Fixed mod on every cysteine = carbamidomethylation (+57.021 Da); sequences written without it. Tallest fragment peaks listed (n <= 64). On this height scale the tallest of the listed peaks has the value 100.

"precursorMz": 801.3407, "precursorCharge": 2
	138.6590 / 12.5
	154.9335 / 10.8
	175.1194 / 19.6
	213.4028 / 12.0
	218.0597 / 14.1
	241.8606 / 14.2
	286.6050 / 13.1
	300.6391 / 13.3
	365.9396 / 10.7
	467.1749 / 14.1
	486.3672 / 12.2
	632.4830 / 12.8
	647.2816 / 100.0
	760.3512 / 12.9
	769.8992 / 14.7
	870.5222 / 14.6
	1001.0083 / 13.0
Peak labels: y5 (647.2816), y6 (760.3512), b2 (218.0597)
Interpretation: GCNYYSPIPCDQK (0.90)
Formula: C68H100N18O23S2
Calculated monoisotopic mass: 1600.6650 Da
Precursor error: +1.1 ppm
Explained intensity: 40%
Backbone bonds with an ion: 3 of 12
Observed mass: 1600.667 Da

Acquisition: Species sampled: Trichoplax sp. H2. Sample conditions: material: whole animals. The digesting enzyme was trypsin. Fragment spectra were generated by HCD and measured on Q Exactive.